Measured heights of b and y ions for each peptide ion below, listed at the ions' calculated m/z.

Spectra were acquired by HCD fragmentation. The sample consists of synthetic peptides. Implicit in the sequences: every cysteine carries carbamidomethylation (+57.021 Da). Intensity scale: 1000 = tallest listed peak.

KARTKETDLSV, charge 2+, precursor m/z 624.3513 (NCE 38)
[465.754, 1000] [b8^2], [522.296, 840] [b9^2], [930.500, 830] [b8], [205.118, 590] [y2], [565.812, 420] [b10^2], [714.426, 210] [b6], [408.240, 170] [b7^2], [585.383, 160] [b5], [1043.584, 160] [b9], [815.473, 150] [b7],
[118.086, 120] [y1], [356.240, 90] [b3], [357.716, 70] [b6^2], [318.202, 40] [y3], [1119.600, 30] [y10], [1130.616, 30] [b10]

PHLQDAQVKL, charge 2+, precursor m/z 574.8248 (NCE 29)
[235.119, 1000] [b2], [526.298, 970] [y9^2], [889.453, 849] [b8], [790.384, 667] [b7], [914.531, 667] [y8], [260.197, 515] [y2], [801.446, 273] [y7], [591.289, 182] [b5], [132.102, 151] [y1], [348.203, 151] [b3],
[359.265, 151] [y3], [662.326, 121] [b6], [509.277, 91] [b9^2], [558.361, 91] [y5], [1051.589, 91] [y9], [331.666, 61] [b6^2], [395.696, 61] [b7^2]

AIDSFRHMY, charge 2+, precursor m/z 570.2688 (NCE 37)
[955.409, 1000] [y7], [840.382, 480] [y6], [182.081, 260] [y1], [690.357, 210] [b6], [185.128, 180] [b2], [827.416, 150] [b7], [450.181, 140] [y3], [313.122, 80] [y2], [606.282, 80] [y4], [753.350, 80] [y5],
[1068.493, 60] [y8], [300.155, 50] [b3], [420.695, 30] [y6^2]

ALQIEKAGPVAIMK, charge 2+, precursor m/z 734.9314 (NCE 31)
[313.187, 1000] [b3], [1043.592, 750] [y10], [147.113, 667] [y1], [278.153, 667] [y2], [786.454, 667] [y8], [1156.676, 500] [y11], [715.417, 417] [y7], [914.549, 417] [y9], [185.128, 333] [b2], [642.871, 333] [y12^2],
[391.237, 250] [y3], [462.274, 250] [y4], [1078.625, 250] [b11], [426.271, 167] [b4], [539.816, 167] [b11^2], [578.842, 167] [y11^2], [754.446, 167] [b7], [1191.710, 167] [b12], [555.314, 83] [b5], [811.467, 83] [b8],
[1007.588, 83] [b10], [1284.734, 83] [y12]